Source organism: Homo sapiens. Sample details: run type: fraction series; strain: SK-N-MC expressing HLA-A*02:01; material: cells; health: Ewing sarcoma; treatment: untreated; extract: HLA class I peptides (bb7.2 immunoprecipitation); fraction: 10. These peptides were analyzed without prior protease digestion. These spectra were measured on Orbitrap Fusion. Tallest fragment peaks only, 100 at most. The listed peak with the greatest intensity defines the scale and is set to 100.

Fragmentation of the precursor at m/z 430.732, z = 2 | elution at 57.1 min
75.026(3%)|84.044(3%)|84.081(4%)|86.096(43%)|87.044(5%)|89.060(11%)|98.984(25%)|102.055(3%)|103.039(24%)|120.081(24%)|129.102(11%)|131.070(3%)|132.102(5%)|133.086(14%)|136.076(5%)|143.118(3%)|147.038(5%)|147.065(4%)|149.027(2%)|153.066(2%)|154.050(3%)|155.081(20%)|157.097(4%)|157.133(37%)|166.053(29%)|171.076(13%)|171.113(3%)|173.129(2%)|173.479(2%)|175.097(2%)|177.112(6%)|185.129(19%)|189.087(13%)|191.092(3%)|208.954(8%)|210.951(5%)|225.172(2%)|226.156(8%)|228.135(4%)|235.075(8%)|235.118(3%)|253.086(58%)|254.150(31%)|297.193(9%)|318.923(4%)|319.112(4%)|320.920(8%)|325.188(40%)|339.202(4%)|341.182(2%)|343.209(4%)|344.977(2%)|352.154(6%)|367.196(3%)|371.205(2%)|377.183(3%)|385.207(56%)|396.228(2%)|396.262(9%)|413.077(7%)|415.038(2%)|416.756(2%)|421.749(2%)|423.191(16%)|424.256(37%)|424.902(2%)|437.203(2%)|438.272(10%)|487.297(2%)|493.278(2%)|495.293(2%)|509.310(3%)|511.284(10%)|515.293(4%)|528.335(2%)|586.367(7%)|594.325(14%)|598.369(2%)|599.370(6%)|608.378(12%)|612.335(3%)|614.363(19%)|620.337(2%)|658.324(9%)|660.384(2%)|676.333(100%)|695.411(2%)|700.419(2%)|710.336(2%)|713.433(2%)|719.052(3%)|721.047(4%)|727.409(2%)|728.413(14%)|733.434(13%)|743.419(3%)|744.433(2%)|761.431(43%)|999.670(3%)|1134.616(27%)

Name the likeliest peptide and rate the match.
ALPGVAVSM[Oxidation], secure

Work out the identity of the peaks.
86.096 L/I immonium; 102.055 y1-CH4SO; 157.133 a2; 166.053 y1; 185.129 b2; 189.087 y2-CH4SO; 228.135 internal GVA; 235.075 y2-H2O; 253.086 y2; 254.150 internal PGV; 325.188 internal PGVA; 339.202 b4; 352.154 y3; 423.191 y4; 424.256 internal PGVAV; 438.272 b5; 509.310 b6; 608.378 b7; 612.335 y7-CH4SO; 658.324 y7-H2O; 676.333 y7; 695.411 b8